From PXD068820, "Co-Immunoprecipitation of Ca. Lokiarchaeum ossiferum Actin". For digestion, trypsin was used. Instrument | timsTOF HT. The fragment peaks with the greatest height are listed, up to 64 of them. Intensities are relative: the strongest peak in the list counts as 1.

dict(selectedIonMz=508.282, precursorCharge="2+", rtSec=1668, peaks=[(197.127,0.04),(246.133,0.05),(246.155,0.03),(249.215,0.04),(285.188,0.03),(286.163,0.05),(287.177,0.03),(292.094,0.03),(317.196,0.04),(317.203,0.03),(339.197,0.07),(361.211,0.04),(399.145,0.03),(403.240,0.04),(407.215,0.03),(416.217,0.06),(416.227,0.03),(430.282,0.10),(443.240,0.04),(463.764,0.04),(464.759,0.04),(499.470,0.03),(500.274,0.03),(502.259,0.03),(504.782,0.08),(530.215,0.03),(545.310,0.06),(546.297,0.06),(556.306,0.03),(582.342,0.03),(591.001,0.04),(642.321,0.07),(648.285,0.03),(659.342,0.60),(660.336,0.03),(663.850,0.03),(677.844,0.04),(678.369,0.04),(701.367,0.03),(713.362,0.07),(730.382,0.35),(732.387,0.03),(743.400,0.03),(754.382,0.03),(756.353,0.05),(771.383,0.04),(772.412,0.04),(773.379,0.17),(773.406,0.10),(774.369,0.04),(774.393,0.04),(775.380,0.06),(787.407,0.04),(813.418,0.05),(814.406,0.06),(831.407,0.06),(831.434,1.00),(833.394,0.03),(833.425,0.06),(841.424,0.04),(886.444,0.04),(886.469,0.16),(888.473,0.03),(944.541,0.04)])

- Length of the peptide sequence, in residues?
  10 residues.

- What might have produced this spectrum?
  AITANDLAAR
Probability: 99%

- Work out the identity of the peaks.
  831.434 is y8 | 659.342 is y6 | 730.382 is y7 | 430.282 is y4 | 713.362 is y7-NH3 | 339.197 is b4-H2O | 642.321 is y6-NH3 | 416.217 is y8++ | 545.310 is y5 | 814.406 is y8-NH3 | 813.418 is y8-H2O | 317.196 is y3 | 463.764 is y9-H2O++ | 407.215 is y8-H2O++ | 246.155 is y2

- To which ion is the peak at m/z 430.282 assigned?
  The signal at m/z 430.282 corresponds to y4, namely the last 4 residues (LAAR), charge 1+.